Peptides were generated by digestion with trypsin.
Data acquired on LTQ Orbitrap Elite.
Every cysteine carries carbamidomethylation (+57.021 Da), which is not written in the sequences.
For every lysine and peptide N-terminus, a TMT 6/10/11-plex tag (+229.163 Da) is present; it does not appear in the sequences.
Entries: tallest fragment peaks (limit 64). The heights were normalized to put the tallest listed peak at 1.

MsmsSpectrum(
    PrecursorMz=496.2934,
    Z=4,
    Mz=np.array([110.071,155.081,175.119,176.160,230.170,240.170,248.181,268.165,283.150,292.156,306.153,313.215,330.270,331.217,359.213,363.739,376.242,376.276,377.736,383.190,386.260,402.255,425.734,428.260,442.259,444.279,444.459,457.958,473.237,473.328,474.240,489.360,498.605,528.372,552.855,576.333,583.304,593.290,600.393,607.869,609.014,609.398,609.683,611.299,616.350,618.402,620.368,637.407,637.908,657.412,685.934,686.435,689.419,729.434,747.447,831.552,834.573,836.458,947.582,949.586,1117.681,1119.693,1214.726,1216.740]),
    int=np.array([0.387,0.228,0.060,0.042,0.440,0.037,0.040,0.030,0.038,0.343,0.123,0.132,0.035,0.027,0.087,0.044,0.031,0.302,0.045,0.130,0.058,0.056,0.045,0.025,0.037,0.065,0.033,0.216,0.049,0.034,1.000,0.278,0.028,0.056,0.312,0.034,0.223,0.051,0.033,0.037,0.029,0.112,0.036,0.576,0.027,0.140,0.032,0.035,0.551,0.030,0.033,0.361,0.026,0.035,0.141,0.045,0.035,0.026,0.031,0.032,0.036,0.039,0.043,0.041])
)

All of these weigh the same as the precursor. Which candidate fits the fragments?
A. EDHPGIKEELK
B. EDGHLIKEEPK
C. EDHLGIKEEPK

EDHPGIKEELK, candidate A.

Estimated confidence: 99%
Interpreted peaks: y(1)+ = 376.276, y(2)+ = 489.360, y(3)+ = 618.402, y(4)+ = 747.447, y(5)++ = 552.855, y(6)++ = 609.398, y(7)++ = 637.908, y(8)++ = 686.435, y(8)+++ = 457.958, b(1)+ = 359.213, b(2)+ = 474.240, b(3)+ = 611.299, b(3)++ = 306.153, b(5)++ = 383.190, b(9)+++ = 498.605, y(3)-H2O+ = 600.393, y(4)-H2O+ = 729.434, b(3)-H2O+ = 593.290, a(1)+ = 331.217, a(3)+ = 583.304, int(PG) = 155.081, int(PGI) = 268.165, int(GIK) = 528.372, int(KEE) = 616.350, int(GIKE) = 657.412, Imm-H = 110.071, cleaved tag = 230.170